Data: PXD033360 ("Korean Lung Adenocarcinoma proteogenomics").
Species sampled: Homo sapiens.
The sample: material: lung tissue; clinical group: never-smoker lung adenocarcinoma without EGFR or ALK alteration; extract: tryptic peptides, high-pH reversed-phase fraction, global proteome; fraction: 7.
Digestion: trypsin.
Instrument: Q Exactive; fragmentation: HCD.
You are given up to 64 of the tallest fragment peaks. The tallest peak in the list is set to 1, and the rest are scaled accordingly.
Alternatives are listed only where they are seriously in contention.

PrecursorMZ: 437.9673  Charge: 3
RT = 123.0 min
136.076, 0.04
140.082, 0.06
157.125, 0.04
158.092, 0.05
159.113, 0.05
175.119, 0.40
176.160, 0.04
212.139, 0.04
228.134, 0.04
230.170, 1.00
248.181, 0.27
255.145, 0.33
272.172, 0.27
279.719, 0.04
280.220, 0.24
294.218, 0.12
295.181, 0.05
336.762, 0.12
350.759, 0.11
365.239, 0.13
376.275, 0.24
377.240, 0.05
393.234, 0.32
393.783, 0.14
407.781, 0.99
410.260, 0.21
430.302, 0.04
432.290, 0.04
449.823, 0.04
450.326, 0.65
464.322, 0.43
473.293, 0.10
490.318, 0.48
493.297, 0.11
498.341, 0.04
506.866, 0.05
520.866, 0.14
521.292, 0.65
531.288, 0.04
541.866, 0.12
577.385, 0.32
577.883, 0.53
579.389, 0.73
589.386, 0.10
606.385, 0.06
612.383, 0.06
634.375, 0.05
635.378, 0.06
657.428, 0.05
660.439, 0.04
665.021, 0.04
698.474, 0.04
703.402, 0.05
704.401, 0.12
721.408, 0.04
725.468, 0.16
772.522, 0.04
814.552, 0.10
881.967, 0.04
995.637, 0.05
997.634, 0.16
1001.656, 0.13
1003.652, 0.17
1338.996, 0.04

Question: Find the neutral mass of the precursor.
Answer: By the relation M = (m/z − 1.00728) × 3, M is 1310.880 Da.

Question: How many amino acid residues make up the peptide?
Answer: Length: 7 residues.

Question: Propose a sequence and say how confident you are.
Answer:
1. [TMT6plex]-K[TMT6plex]LNLIPR, probability 0.99

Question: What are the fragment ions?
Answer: 158.092 -> y1-NH3, 175.119 -> y1, 230.170 -> intact tag, 255.145 -> y2-NH3, 272.172 -> y2, 294.218 -> b1++, 350.759 -> b2++, 407.781 -> b3++, 432.290 -> p-NH3+++, 464.322 -> b4++, 498.341 -> y4, 520.866 -> b5++, 612.383 -> y5, 725.468 -> y6, 814.552 -> b3

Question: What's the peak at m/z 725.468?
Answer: m/z 725.468 is y6: the last 6 residues (LNLIPR), charge 1+.

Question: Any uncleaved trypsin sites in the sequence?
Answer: n = 1; after K1.

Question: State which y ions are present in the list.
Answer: y1, y2, y4, y5 and y6.